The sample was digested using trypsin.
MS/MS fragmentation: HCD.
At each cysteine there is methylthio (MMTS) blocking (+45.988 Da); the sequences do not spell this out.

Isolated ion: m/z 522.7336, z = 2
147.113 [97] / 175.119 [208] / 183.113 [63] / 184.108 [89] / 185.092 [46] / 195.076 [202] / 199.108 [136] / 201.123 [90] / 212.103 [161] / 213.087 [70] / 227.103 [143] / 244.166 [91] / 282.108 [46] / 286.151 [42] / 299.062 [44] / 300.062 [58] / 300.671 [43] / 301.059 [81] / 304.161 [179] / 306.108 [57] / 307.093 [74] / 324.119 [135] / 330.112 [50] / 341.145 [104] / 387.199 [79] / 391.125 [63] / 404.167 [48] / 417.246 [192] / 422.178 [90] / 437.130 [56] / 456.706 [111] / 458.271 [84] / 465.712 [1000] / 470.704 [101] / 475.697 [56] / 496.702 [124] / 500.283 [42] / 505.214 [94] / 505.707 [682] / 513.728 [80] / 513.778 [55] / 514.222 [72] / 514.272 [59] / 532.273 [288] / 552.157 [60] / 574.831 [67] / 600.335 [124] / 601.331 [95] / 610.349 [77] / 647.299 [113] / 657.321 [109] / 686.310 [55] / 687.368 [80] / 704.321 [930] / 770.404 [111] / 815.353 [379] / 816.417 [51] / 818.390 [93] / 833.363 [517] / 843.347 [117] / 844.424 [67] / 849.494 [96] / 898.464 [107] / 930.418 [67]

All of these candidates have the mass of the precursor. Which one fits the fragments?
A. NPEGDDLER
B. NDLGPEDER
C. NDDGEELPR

A, i.e. NPEGDDLER. b and y ions with a match: 11 for A, 4 for B and 3 for C.

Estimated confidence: 0.99
Annotation: {"y8²⁺": 465.712, "y6": 704.321, "y7": 833.363, "y7-H2O": 815.353, "y4": 532.273, "y1": 175.119, "b2-NH3": 195.076, "y3": 417.246, "y2": 304.161, "b2": 212.103, "int PE": 227.103, "int PE-CO": 199.108, "b3-NH3": 324.119, "y5": 647.299, "y8-H2O²⁺": 456.706, "b3": 341.145, "a2": 184.108, "precursor-H2O²⁺": 513.728, "precursor-NH3²⁺": 514.222, "y8": 930.418, "y6-H2O": 686.310, "y2-H2O": 286.151}